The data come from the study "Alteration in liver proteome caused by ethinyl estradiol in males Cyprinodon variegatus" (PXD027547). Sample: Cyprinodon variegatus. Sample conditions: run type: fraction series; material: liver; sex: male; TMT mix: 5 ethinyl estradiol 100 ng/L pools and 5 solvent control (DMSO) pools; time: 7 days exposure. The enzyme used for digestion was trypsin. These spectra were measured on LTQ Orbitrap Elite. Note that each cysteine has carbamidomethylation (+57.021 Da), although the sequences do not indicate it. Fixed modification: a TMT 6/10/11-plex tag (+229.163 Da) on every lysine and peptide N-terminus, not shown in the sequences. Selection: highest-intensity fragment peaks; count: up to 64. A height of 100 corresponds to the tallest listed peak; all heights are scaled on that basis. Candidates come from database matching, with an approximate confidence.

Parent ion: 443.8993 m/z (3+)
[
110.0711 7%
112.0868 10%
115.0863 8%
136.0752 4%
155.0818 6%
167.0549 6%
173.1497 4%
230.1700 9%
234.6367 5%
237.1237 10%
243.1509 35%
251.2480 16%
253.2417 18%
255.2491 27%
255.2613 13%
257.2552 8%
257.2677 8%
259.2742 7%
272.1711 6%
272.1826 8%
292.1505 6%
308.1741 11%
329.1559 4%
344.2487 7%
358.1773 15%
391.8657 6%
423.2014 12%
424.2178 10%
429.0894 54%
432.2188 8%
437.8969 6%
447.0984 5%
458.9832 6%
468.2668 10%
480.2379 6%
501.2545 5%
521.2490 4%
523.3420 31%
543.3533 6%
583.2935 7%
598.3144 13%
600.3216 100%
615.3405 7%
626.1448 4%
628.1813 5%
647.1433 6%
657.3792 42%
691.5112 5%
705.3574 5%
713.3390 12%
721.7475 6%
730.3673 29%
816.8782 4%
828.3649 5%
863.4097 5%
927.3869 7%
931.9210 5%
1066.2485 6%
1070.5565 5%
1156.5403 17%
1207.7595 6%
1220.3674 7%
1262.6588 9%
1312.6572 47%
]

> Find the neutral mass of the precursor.
In daltons, 1328.676, from (m/z − 1.00728) × 3.

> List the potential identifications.
RGGDDDRGPR
How sure: 99%

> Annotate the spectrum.
y2 at 272.1711; y4++ at 243.1509; y5 at 600.3216; y6++ at 358.1773; b4 at 615.3405; b4++ at 308.1741; b5 at 730.3673; b6++ at 423.2014; b7++ at 501.2545; y4-NH3 at 468.2668; y4-NH3++ at 234.6367; y5-NH3 at 583.2935; y5-NH3++ at 292.1505; y9-NH3 at 927.3869; b4-NH3 at 598.3144; b5-NH3 at 713.3390; b6-NH3 at 828.3649; b8-NH3++ at 521.2490; precursor-H2O+++ at 437.8969; int(DRG) at 329.1559; imm. R-NH3 at 112.0868; cleaved tag at 230.1700

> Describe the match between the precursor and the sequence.
The theoretical m/z is 443.8989, which gives an error of +0.9 ppm.

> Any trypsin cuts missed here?
2 missed, following R1 and R7.

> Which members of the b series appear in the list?
b4, b5, b6 and b7.

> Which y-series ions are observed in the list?
y2, y4, y5 and y6.